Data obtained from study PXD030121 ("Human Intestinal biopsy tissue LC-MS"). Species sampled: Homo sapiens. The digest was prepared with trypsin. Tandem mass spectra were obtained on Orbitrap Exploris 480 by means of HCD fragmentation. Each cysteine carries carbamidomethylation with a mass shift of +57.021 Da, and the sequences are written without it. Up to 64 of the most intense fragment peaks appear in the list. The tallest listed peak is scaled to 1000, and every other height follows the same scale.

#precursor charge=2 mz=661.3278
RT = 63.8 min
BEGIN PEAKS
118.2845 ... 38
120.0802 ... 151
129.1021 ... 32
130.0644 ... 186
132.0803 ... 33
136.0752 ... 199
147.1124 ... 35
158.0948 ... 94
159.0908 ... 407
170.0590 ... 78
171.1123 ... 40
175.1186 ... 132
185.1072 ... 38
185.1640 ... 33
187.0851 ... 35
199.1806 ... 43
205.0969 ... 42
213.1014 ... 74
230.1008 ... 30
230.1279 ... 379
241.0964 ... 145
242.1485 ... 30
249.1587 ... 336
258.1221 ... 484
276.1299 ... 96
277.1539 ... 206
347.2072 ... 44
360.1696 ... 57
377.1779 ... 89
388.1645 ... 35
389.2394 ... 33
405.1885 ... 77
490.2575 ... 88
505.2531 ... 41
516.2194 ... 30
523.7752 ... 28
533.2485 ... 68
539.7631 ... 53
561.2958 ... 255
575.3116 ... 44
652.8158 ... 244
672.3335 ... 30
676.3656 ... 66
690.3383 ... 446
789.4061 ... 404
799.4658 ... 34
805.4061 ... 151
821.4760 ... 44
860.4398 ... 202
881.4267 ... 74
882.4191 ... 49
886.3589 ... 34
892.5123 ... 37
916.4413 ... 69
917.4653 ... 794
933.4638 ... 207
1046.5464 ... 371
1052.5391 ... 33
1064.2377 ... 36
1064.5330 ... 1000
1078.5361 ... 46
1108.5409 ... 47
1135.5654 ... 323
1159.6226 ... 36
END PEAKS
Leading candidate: WAFGAVEAISDR
Estimated confidence: very strong
Mods: none
Molecular formula: C60H88N16O18
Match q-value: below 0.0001
Organism: Homo sapiens
Observed mass: 1320.641 Da
Residues the ladder does not order: S10-D11
Explained peaks: y10 = 1064.53; y9 = 917.47; b2 = 258.12; y6 = 690.34; W immonium = 159.09; y7 = 789.41; a2 = 230.13; y11 = 1135.57; y5 = 561.30; parent-NH3++ = 652.82; y8 = 860.44; F immonium = 120.08; y1 = 175.12; y3 = 377.18; y4 = 490.26; b3 = 405.19; b5 = 533.25; FG internal = 205.10; a5 = 505.25; AV internal = 171.11; y6-H2O = 672.33